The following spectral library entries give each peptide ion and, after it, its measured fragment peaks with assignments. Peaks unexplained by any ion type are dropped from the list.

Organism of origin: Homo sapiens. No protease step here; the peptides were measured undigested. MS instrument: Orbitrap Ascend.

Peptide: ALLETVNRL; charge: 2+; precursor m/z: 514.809
132.102 3 y1
157.134 45 a2
185.129 17 b2
199.181 4 LL-CO internal
215.139 12 LE-CO internal
227.176 2 LL internal
243.134 17 LE internal
288.204 3 y2
298.212 7 b3
344.182 2 LET internal
357.201 2 y6-H2O 2+
385.219 2 y3-NH3
399.260 1 a4
402.246 13 y3
422.748 5 y7 2+
427.254 2 b4
471.268 2 TVNR internal
501.315 19 y4
506.291 2 prec-NH3 2+
602.362 84 y5
713.394 19 y6-H2O
731.406 100 y6
826.478 25 y7-H2O
844.490 95 y7
957.565 2 y8
Conf.: secure

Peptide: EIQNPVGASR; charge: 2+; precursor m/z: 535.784
129.066 3 GA internal
169.134 3 PV-CO internal
175.119 2 y1
197.129 17 PV internal
215.139 22 a2
225.123 5 b2-H2O
242.150 1 IQ internal
243.109 7 QN internal
243.133 3 b2
262.151 6 y2
325.187 1 PVGA internal
333.189 3 y3
350.691 2 y7 2+
353.182 14 b3-H2O
371.193 4 b3
390.210 27 y4
439.229 2 QNPV internal
467.225 4 b4-H2O
468.212 2 b4-NH3
485.235 2 b4
489.279 7 y5
564.279 1 b5-H2O
568.320 2 y6-H2O
569.306 1 y6-NH3
586.331 100 y6
682.360 1 y7-H2O
683.350 3 y7-NH3
700.374 51 y7
810.424 19 y8-H2O
811.407 9 y8-NH3
828.433 40 y8
Conf.: secure

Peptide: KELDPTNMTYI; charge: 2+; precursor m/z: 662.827
132.102 6 y1
136.076 77 imm(Y)
237.123 10 TY-CO internal
240.135 3 b2-H2O
258.146 3 b2
265.118 6 TY internal
295.165 38 y2
313.151 4 PTN internal
353.220 3 b3-H2O
371.230 6 b3
390.698 5 b7-H2O 2+
428.178 3 DPTN internal
444.195 6 PTNM internal
465.227 2 b8 2+
468.247 4 b4-H2O
486.257 23 b4
510.199 3 NMTY internal
545.240 3 PTNMT internal
597.284 6 b10 2+
666.346 5 b6-H2O
684.359 7 b6
708.299 3 PTNMTY internal
781.378 4 b7-NH3
798.400 28 b7
839.398 5 y7
912.423 6 b8-NH3
929.440 21 b8
1012.478 100 b9-H2O
1030.492 81 b9
1175.531 22 b10-H2O
1193.549 34 b10
Conf.: secure

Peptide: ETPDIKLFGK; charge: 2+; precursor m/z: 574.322
120.081 3 imm(F)
129.102 14 y1-H2O
187.109 3 y2-NH3
203.103 3 a2
204.135 4 y2
213.087 15 b2-H2O
231.099 5 b2
326.172 2 PDI internal
351.203 3 y3
464.289 6 y4
592.384 4 y5
705.468 10 y6
714.421 3 PDIKLF internal
820.495 8 y7
899.536 6 y8-H2O
917.547 100 y8
Conf.: secure

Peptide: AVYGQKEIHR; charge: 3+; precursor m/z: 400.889
110.071 3 imm(H)
136.076 26 imm(Y)
143.118 32 a2
171.113 3 b2
175.119 19 y1
186.088 2 GQ internal
193.097 2 YG-CO internal
221.092 3 YG internal
312.178 11 y2
315.177 2 b6-H2O 2+
341.703 3 y5 2+
349.151 4 YGQ internal
396.728 6 y6-H2O 2+
397.221 8 y6-NH3 2+
425.264 12 y3
443.225 1 GQKE internal
477.248 1 YGQK internal
506.771 3 y8-H2O 2+
536.293 1 y4-H2O
554.305 30 y4
665.372 2 y5-NH3
682.400 28 y5
793.430 2 y6-NH3
810.458 7 y6
850.458 9 y7-NH3
867.481 49 y7
1013.517 13 y8-NH3
1030.543 100 y8
1129.615 9 y9
Conf.: secure